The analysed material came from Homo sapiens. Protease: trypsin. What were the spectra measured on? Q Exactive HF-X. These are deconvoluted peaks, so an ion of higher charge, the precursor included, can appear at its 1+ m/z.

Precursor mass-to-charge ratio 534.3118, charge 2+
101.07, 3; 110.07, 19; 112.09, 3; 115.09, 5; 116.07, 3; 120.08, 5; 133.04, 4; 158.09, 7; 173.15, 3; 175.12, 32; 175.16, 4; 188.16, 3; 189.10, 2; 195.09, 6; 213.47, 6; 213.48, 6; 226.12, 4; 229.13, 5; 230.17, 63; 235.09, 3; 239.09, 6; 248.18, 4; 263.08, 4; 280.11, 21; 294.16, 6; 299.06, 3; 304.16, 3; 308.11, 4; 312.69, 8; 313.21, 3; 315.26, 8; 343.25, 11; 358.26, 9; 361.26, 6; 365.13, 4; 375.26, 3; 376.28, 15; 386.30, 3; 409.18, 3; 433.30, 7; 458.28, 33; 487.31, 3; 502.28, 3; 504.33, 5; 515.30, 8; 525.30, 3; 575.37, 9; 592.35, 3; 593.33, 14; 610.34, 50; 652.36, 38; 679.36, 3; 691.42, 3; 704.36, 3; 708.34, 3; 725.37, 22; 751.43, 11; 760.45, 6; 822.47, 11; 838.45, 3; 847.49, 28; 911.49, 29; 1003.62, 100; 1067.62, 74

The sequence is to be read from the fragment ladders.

The precursor at m/z 534.3118 with charge 2+ has a neutral mass of 1066.609 Da.

Take water plus a proton (19.018) as the start and read the y series from the C-terminus:
y1 175.12: +156.10 = R
y? 610.34: +435.22 = an unread stretch
y? 725.37: +115.03 = maybe D
From the final y ion to the full peptide (MH+): 342.25 = L/I with the terminal +229.16

Reading the b ions from the N-terminus, with a proton (1.007) as the start:
b1 343.25: +342.24 = L/I with the terminal +229.16
b2 458.28: +115.03 = maybe D
b3 515.30: +57.02 = G
b4 652.36: +137.06 = H
b5 751.43: +99.07 = V
b6 822.47: +71.04 = A
Delta mass, final b ion to full peptide (MH+ minus water): 227.14 = a gap that may be A + R, or L/I + N, or Q + V (this step gives no order)

From b 822.47, y 175.12 and the neutral mass: 71.03 = A

Sequence with mass gaps: [TMT6plex]-L<gap 115.03>GHVAAR. Any L could be I.

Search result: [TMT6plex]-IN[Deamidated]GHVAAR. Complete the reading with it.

115.03 = N[Deamidated] (calculated 115.027)
Total: 1066.609 Da calculated, 1066.609 Da from the precursor.

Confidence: 99%
Explained peaks: 110.07 -> immonium H | 112.09 -> immonium R-NH3 | 158.09 -> y1-NH3 | 175.12 -> y1 | 229.13 -> y2-NH3 | 230.17 -> whole tag | 294.16 -> internal GHV | 315.26 -> a1 | 343.25 -> b1 | 409.18 -> internal N[Deamidated]GHV | 458.28 -> b2 | 487.31 -> a3 | 515.30 -> b3 | 525.30 -> parent-H2O++ | 610.34 -> y6 | 652.36 -> b4 | 708.34 -> y7-NH3 | 725.37 -> y7 | 751.43 -> b5 | 822.47 -> b6 | 1067.62 -> parent